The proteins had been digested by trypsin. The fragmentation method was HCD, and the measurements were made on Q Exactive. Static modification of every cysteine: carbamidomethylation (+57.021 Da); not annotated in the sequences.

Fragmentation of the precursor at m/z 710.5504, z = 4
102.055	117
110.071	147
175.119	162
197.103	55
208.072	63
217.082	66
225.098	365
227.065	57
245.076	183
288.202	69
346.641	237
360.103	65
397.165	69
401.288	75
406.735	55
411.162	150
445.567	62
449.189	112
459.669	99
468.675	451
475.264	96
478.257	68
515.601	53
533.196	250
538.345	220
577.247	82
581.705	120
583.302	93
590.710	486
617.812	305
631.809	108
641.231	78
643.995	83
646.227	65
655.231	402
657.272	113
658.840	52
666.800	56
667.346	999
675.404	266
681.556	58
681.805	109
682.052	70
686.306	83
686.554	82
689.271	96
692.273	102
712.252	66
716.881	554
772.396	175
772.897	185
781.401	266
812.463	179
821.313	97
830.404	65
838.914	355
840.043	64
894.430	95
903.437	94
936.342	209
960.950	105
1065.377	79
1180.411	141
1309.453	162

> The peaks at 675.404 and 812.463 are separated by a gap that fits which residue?
A difference of 137.059 is observed; it matches histidine (H), residue mass 137.059.

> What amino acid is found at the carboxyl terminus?
Arginine, R.

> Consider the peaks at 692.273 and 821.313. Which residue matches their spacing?
The interval measures 129.040 and matches glutamate (E), residue mass 129.043.

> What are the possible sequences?
SHSHQDEDEDEVVS(ph)SEHHHHILR
Confidence in the match: fairly confident
Competing matches: SHSHQDEDEDEVVSS(ph)EHHHHILR - doubtful

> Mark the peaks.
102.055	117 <imm E>
110.071	147 <imm H>
175.119	162 <y1>
197.103	55 <a2>
208.072	63 <?>
217.082	66 <internal-SE>
225.098	365 <b2>
227.065	57 <internal-DE-18>
245.076	183 <internal-DE>
288.202	69 <y2>
346.641	237 <b6^2>
360.103	65 <internal-DED>
397.165	69 <?>
401.288	75 <y3>
406.735	55 <y6^2>
411.162	150 <b7^2>
445.567	62 <?>
449.189	112 <b4>
459.669	99 <b8-18^2>
468.675	451 <b8^2>
475.264	96 <y7^2>
478.257	68 <?>
515.601	53 <?>
533.196	250 <b9^2>
538.345	220 <y4>
577.247	82 <b5>
581.705	120 <b10-18^2>
583.302	93 <y9^2>
590.710	486 <b10^2>
617.812	305 <y10-98^2>
631.809	108 <?>
641.231	78 <?>
643.995	83 <?>
646.227	65 <b11-18^2>
655.231	402 <b11^2>
657.272	113 <?>
658.840	52 <?>
666.800	56 <y10^2>
667.346	999 <y11-98^2>
675.404	266 <y5>
681.556	58 <?>
681.805	109 <?>
682.052	70 <?>
686.306	83 <?>
686.554	82 <?>
689.271	96 <?>
692.273	102 <b6>
712.252	66 <?>
716.881	554 <y12-98^2>
772.396	175 <?>
772.897	185 <?>
781.401	266 <y13-98^2>
812.463	179 <y6>
821.313	97 <b7>
830.404	65 <?>
838.914	355 <y14-98^2>
840.043	64 <?>
894.430	95 <?>
903.437	94 <y15-98^2>
936.342	209 <b8>
960.950	105 <y16-98^2>
1065.377	79 <b9>
1180.411	141 <b10>
1309.453	162 <b11>